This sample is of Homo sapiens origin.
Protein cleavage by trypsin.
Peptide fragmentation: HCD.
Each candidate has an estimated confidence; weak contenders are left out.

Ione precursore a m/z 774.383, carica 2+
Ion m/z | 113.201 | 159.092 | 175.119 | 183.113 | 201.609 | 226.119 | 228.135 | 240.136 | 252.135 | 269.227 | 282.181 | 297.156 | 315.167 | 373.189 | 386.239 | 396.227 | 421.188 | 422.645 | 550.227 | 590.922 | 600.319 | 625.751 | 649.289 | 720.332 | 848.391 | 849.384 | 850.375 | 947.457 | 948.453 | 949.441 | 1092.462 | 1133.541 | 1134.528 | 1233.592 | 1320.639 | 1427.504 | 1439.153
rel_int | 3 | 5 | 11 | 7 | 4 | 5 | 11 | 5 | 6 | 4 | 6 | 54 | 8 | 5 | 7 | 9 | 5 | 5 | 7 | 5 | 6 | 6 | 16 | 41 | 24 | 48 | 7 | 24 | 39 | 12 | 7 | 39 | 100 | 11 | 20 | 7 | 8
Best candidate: AGVSVWVQ(deam)AVEMDR (high, 99%)
PTMs: deamidation on Q8; Molecular formula: C67H106N18O22S; Monoisotopic mass: 1546.7450 Da; Protein: START domain-containing protein 10 (STARD10, Q9Y365); Position in protein: 50-63; Taxon: Homo sapiens; Neutral mass: 1546.751 Da
Peak labels: 175.119 -> y1 +R, 421.188 -> y3 +MD, 550.227 -> y4 +E, 649.289 -> y5 +V, 720.332 -> y6 +A, 849.384 -> y7 +Q(deam), 948.453 -> y8 +V, 1134.528 -> y9 +W, 1233.592 -> y10 +V, 1320.639 -> y11 +S, 228.135 -> b3 +AGV, 315.167 -> b4 +S, 600.319 -> b6 +VW, 297.156 -> b4-H2O, 396.227 -> b5-H2O, 373.189 -> int. SVW, 159.092 -> immonium W